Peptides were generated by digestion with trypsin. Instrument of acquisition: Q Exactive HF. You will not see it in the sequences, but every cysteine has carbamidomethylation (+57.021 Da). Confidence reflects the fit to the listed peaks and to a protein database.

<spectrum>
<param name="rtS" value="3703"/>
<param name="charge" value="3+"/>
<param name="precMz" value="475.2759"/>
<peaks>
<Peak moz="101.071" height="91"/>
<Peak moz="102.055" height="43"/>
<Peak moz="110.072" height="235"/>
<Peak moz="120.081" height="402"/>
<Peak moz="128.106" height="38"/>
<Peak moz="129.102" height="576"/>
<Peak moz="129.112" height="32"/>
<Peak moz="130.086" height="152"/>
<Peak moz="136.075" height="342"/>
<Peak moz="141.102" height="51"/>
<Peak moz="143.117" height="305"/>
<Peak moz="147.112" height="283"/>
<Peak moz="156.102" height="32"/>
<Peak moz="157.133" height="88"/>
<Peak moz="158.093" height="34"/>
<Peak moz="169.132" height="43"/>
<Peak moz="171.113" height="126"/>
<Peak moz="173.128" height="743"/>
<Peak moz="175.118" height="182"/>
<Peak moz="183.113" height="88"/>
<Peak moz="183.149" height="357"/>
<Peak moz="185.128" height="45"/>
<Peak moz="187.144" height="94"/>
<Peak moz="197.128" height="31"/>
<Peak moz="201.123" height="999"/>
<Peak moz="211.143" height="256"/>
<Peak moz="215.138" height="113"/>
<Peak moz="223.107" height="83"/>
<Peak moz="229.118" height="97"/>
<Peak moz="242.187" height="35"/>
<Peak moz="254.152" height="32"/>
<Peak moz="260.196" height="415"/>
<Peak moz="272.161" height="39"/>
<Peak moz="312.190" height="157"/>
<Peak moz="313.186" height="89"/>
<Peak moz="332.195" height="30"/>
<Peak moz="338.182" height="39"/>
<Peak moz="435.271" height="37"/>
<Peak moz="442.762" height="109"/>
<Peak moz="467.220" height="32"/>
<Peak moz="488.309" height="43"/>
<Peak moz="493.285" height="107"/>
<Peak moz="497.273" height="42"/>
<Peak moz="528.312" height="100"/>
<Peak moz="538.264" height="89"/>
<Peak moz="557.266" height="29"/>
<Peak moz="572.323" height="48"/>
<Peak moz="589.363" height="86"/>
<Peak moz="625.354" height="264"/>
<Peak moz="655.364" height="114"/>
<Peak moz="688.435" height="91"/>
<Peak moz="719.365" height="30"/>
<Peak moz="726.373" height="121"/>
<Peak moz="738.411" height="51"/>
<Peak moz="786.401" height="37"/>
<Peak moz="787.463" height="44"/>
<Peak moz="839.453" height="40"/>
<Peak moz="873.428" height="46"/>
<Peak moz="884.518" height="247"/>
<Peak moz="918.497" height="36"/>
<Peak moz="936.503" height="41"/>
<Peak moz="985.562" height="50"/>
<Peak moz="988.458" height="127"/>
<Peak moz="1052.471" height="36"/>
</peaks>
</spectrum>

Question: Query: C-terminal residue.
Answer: Residue: lysine (K).

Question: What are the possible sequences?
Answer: {"DLPLTPNGKIDIK": 0.99}

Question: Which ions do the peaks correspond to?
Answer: y(1) = 147.11, y(2) = 260.20, y(4) = 488.31, y(7) = 787.46, y(8) = 884.52, y(8)^2 = 442.76, y(9) = 985.56, y(9)^2 = 493.29, b(2) = 229.12, b(9) = 936.50, y(1)-H2O = 129.10, y(1)-NH3 = 130.09, y(2)-H2O = 242.19, b(9)-H2O = 918.50, a(2) = 201.12, internal PLT = 312.19

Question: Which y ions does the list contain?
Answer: y1, y2, y4, y7, y8 and y9.

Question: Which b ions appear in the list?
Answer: b2 and b9.

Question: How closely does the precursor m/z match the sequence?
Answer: Error -1.7 ppm vs. calculated m/z 475.2767.